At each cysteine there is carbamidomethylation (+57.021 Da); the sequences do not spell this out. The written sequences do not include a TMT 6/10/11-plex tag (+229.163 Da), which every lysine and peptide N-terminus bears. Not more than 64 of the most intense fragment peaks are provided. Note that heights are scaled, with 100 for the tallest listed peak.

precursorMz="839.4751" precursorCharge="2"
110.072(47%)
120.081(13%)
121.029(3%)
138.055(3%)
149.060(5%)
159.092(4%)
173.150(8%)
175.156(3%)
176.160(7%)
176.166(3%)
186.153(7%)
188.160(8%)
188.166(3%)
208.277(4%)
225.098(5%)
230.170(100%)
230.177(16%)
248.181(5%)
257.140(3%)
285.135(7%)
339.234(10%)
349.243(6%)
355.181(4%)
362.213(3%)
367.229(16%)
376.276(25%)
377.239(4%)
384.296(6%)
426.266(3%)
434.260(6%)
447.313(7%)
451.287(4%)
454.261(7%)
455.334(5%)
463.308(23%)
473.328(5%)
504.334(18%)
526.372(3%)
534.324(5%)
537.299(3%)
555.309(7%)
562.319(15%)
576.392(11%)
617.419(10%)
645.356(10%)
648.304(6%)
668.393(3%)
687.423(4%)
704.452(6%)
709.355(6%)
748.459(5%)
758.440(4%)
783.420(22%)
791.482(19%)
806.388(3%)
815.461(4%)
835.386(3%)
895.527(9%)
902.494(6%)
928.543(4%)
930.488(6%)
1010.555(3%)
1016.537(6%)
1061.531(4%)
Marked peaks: 110.072: Imm-H | 120.081: Imm-F | 230.170: tag ion | 339.234: a1 | 367.229: b1 | 376.276: y1 | 426.266: a2 | 447.313: y2 | 454.261: b2 | 504.334: y3 | 537.299: b3-H2O | 555.309: b3 | 562.319: y8(2+) | 617.419: y4 | 668.393: b4 | 748.459: y5 | 783.420: b5 | 895.527: y6 | 902.494: a6 | 930.488: b6 | 1010.555: y7 | 1061.531: b7
ID: HSTLDFMLGAK - 99%
PTMs: only the fixed ones
Formula: C70[13C]8H126N16[15N]2O20S
Error: +1.8 ppm
Bonds covered: 10 of 10
Protein: Spermine synthase (SMS, P52788)
Taxon: Homo sapiens

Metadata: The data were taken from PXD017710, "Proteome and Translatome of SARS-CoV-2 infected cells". Derived from Homo sapiens. Recorded for this sample: run type: fraction series; material: cells; fraction: 8. The proteins had been digested by trypsin. Acquisition details: instrument Q Exactive HF, fragmentation HCD.